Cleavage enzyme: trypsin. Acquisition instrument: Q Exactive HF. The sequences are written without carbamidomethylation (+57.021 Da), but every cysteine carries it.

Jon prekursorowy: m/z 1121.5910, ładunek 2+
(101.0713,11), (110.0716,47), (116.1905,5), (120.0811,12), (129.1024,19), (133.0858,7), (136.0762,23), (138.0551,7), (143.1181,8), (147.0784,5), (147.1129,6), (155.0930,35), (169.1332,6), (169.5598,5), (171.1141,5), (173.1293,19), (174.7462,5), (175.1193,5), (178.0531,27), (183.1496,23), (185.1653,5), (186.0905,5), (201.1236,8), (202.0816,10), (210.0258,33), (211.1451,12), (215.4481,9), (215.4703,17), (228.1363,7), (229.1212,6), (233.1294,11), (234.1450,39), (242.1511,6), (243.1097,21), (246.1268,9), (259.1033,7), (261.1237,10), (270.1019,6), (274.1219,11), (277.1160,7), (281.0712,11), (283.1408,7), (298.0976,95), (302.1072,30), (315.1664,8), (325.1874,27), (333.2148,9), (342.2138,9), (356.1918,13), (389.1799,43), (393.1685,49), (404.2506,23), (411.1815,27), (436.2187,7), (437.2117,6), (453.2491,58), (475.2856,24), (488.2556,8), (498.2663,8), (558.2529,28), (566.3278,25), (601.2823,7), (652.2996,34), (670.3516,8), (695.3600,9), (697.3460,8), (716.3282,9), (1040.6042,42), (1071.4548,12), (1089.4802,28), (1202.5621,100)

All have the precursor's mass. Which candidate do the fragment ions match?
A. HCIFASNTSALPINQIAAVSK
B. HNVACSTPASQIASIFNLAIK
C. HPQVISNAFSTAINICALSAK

The answer is A.

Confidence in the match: firm, 99%
Matched peaks: 101.0713 (immonium Q) | 110.0716 (immonium H) | 120.0811 (immonium F) | 129.1024 (y1-18) | 143.1181 (int AV-28) | 147.1129 (y1) | 171.1141 (int AV) | 183.1496 (int LP-28) | 202.0816 (int SN) | 211.1451 (int LP) | 228.1363 (int IN) | 234.1450 (y2) | 242.1511 (int QI) | 243.1097 (int NQ) | 246.1268 (int CI-28) | 270.1019 (a2) | 274.1219 (int CI) | 298.0976 (b2) | 325.1874 (int PIN) | 333.2148 (y3) | 356.1918 (int INQ) | 393.1685 (b3-18) | 404.2506 (y4) | 411.1815 (b3) | 453.2491 (int PINQ) | 475.2856 (y5) | 558.2529 (b4) | 566.3278 (int PINQI) | 1040.6042 (y10) | 1089.4802 (b10) | 1202.5621 (b11)